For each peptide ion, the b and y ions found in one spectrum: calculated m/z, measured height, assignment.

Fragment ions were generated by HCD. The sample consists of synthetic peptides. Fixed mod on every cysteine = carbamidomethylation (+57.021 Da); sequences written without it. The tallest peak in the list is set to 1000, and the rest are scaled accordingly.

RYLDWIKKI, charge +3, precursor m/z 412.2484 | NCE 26
mass=132.102 | y=204 | assignment=y1
mass=260.197 | y=158 | assignment=y2
mass=320.172 | y=176 | assignment=b2
mass=344.231 | y=321 | assignment=y5++
mass=388.292 | y=389 | assignment=y3
mass=433.256 | y=208 | assignment=b3
mass=501.376 | y=197 | assignment=y4
mass=548.283 | y=1000 | assignment=b4
mass=552.322 | y=91 | assignment=b8++
mass=734.362 | y=415 | assignment=b5
mass=847.446 | y=157 | assignment=b6

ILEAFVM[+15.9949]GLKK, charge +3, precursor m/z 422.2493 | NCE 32
mass=147.113 | y=1000 | assignment=y1
mass=227.175 | y=867 | assignment=b2
mass=275.208 | y=338 | assignment=y2
mass=346.212 | y=74 | assignment=y6++
mass=356.218 | y=261 | assignment=b3
mass=388.292 | y=58 | assignment=y3
mass=419.746 | y=283 | assignment=y7++
mass=445.313 | y=408 | assignment=y4
mass=574.324 | y=54 | assignment=b5
mass=592.349 | y=580 | assignment=y5
mass=673.392 | y=43 | assignment=b6
mass=691.417 | y=491 | assignment=y6
mass=838.486 | y=318 | assignment=y7
mass=909.523 | y=330 | assignment=y8
mass=1038.565 | y=60 | assignment=y9

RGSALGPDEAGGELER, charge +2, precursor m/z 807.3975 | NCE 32
mass=175.119 | y=615 | assignment=y1
mass=214.130 | y=53 | assignment=b2
mass=372.199 | y=60 | assignment=b4
mass=417.246 | y=239 | assignment=y3
mass=477.736 | y=52 | assignment=b10++
mass=485.283 | y=108 | assignment=b5
mass=534.757 | y=69 | assignment=b12++
mass=542.305 | y=128 | assignment=b6
mass=660.331 | y=56 | assignment=y6
mass=731.368 | y=341 | assignment=y7
mass=754.384 | y=1000 | assignment=b8
mass=860.411 | y=988 | assignment=y8
mass=883.427 | y=331 | assignment=b9
mass=954.464 | y=122 | assignment=b10
mass=1011.485 | y=64 | assignment=b11
mass=1068.507 | y=71 | assignment=b12
mass=1072.491 | y=130 | assignment=y10
mass=1129.512 | y=236 | assignment=y11
mass=1197.549 | y=381 | assignment=b13
mass=1310.634 | y=106 | assignment=b14
mass=1400.665 | y=66 | assignment=y14
mass=1439.676 | y=394 | assignment=b15
mass=1457.687 | y=187 | assignment=y15

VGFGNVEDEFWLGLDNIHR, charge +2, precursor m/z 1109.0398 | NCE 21
mass=175.119 | y=294 | assignment=y1
mass=312.178 | y=250 | assignment=y2
mass=475.230 | y=67 | assignment=b5
mass=539.305 | y=302 | assignment=y4
mass=574.298 | y=112 | assignment=b6
mass=654.332 | y=215 | assignment=y5
mass=703.341 | y=122 | assignment=b7
mass=767.416 | y=131 | assignment=y6
mass=818.368 | y=393 | assignment=b8
mass=824.437 | y=1000 | assignment=y7
mass=928.950 | y=215 | assignment=y15++
mass=937.521 | y=491 | assignment=y8
mass=947.411 | y=120 | assignment=b9
mass=957.461 | y=113 | assignment=y16++
mass=1030.995 | y=261 | assignment=y17++
mass=1059.506 | y=104 | assignment=y18++
mass=1094.479 | y=249 | assignment=b10
mass=1123.601 | y=468 | assignment=y9
mass=1270.669 | y=192 | assignment=y10
mass=1280.558 | y=138 | assignment=b11
mass=1393.642 | y=301 | assignment=b12
mass=1399.712 | y=269 | assignment=y11
mass=1514.739 | y=226 | assignment=y12
mass=1643.781 | y=317 | assignment=y13
mass=1678.775 | y=124 | assignment=b15
mass=1905.902 | y=70 | assignment=b17

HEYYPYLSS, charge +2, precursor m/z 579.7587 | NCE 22
mass=106.050 | y=92 | assignment=y1
mass=193.082 | y=734 | assignment=y2
mass=267.109 | y=31 | assignment=b2
mass=306.166 | y=103 | assignment=y3
mass=345.648 | y=304 | assignment=b5++
mass=427.179 | y=205 | assignment=b6++
mass=430.172 | y=37 | assignment=b3
mass=483.721 | y=250 | assignment=b7++
mass=527.237 | y=144 | assignment=b8++
mass=566.282 | y=92 | assignment=y5
mass=593.235 | y=321 | assignment=b4
mass=690.288 | y=46 | assignment=b5
mass=853.352 | y=1000 | assignment=b6
mass=966.436 | y=927 | assignment=b7
mass=1053.468 | y=35 | assignment=b8

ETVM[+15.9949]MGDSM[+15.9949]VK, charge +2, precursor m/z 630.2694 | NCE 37
mass=147.113 | y=512 | assignment=y1
mass=231.098 | y=327 | assignment=b2
mass=246.181 | y=307 | assignment=y2
mass=330.166 | y=65 | assignment=b3
mass=393.217 | y=130 | assignment=y3
mass=465.690 | y=75 | assignment=y8++
mass=477.201 | y=36 | assignment=b4
mass=480.249 | y=550 | assignment=y4
mass=595.276 | y=183 | assignment=y5
mass=652.297 | y=1000 | assignment=y6
mass=783.338 | y=900 | assignment=y7
mass=930.373 | y=329 | assignment=y8
mass=1029.441 | y=47 | assignment=y9

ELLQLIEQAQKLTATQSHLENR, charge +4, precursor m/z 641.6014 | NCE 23
mass=175.119 | y=83 | assignment=y1
mass=243.134 | y=259 | assignment=b2
mass=289.162 | y=50 | assignment=y2
mass=356.218 | y=76 | assignment=b3
mass=484.277 | y=68 | assignment=b4
mass=532.953 | y=55 | assignment=y14+++
mass=575.639 | y=60 | assignment=y15+++
mass=578.789 | y=166 | assignment=y10++
mass=618.654 | y=470 | assignment=y16+++
mass=635.331 | y=132 | assignment=y11++
mass=656.348 | y=786 | assignment=y17+++
mass=694.043 | y=1000 | assignment=y18+++
mass=736.729 | y=435 | assignment=y19+++
mass=754.938 | y=94 | assignment=b13++
mass=774.424 | y=365 | assignment=y20+++
mass=927.477 | y=59 | assignment=y16++

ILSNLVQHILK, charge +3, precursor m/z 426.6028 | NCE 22
mass=147.113 | y=58 | assignment=y1
mass=227.175 | y=163 | assignment=b2
mass=255.674 | y=3 | assignment=y4++
mass=260.197 | y=49 | assignment=y2
mass=314.207 | y=7 | assignment=b3
mass=319.703 | y=5 | assignment=y5++
mass=373.281 | y=24 | assignment=y3
mass=425.779 | y=58 | assignment=y7++
mass=428.250 | y=32 | assignment=b4
mass=453.264 | y=7 | assignment=b8++
mass=482.801 | y=78 | assignment=y8++
mass=509.806 | y=4 | assignment=b9++
mass=510.340 | y=59 | assignment=y4
mass=526.317 | y=1000 | assignment=y9++
mass=541.334 | y=23 | assignment=b5
mass=566.348 | y=2 | assignment=b10++
mass=582.859 | y=473 | assignment=y10++
mass=638.398 | y=145 | assignment=y5
mass=640.403 | y=6 | assignment=b6
mass=737.467 | y=146 | assignment=y6
mass=850.551 | y=63 | assignment=y7
mass=905.520 | y=38 | assignment=b8
mass=964.594 | y=16 | assignment=y8
mass=1018.604 | y=12 | assignment=b9
mass=1051.626 | y=8 | assignment=y9

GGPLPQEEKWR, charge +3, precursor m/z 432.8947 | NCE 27
mass=115.050 | y=30 | assignment=b2
mass=175.119 | y=10 | assignment=y1
mass=212.103 | y=64 | assignment=b3
mass=245.150 | y=1 | assignment=y3++
mass=309.672 | y=8 | assignment=y4++
mass=325.187 | y=8 | assignment=b4
mass=361.198 | y=17 | assignment=y2
mass=374.193 | y=1 | assignment=y5++
mass=438.222 | y=25 | assignment=y6++
mass=486.749 | y=1000 | assignment=y7++
mass=489.293 | y=18 | assignment=y3
mass=543.291 | y=120 | assignment=y8++
mass=591.817 | y=56 | assignment=y9++
mass=618.336 | y=21 | assignment=y4
mass=620.328 | y=1 | assignment=y10++
mass=747.378 | y=65 | assignment=y5
mass=875.437 | y=34 | assignment=y6
mass=972.490 | y=40 | assignment=y7

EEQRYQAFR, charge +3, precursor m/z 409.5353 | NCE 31
mass=175.119 | y=868 | assignment=y1
mass=322.187 | y=348 | assignment=y2
mass=393.224 | y=924 | assignment=y3
mass=420.727 | y=644 | assignment=y6++
mass=484.757 | y=1000 | assignment=y7++
mass=521.283 | y=314 | assignment=y4
mass=549.278 | y=295 | assignment=y8++
mass=684.346 | y=151 | assignment=y5

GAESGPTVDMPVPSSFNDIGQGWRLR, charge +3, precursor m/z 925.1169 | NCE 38
mass=129.066 | y=302 | assignment=b2
mass=175.119 | y=418 | assignment=y1
mass=258.108 | y=128 | assignment=b3
mass=288.203 | y=154 | assignment=y2
mass=345.140 | y=71 | assignment=b4
mass=402.162 | y=51 | assignment=b5
mass=436.746 | y=44 | assignment=y7++
mass=444.304 | y=41 | assignment=y3
mass=493.288 | y=541 | assignment=y8++
mass=607.823 | y=36 | assignment=y10++
mass=630.383 | y=22 | assignment=y4
mass=687.405 | y=55 | assignment=y5
mass=724.873 | y=68 | assignment=y12++
mass=768.389 | y=58 | assignment=y13++
mass=816.916 | y=1000 | assignment=y14++
mass=866.450 | y=96 | assignment=y15++
mass=872.485 | y=130 | assignment=y7
mass=914.976 | y=666 | assignment=y16++
mass=980.497 | y=701 | assignment=y17++
mass=985.569 | y=655 | assignment=y8
mass=1038.010 | y=178 | assignment=y18++
mass=1087.544 | y=50 | assignment=y19++
mass=1100.596 | y=43 | assignment=y9
mass=1138.068 | y=30 | assignment=y20++
mass=1186.594 | y=36 | assignment=y21++
mass=1214.639 | y=23 | assignment=y10
mass=1215.105 | y=29 | assignment=y22++
mass=1361.707 | y=28 | assignment=y11
mass=1535.771 | y=24 | assignment=y13
mass=1632.824 | y=99 | assignment=y14
mass=1828.945 | y=36 | assignment=y16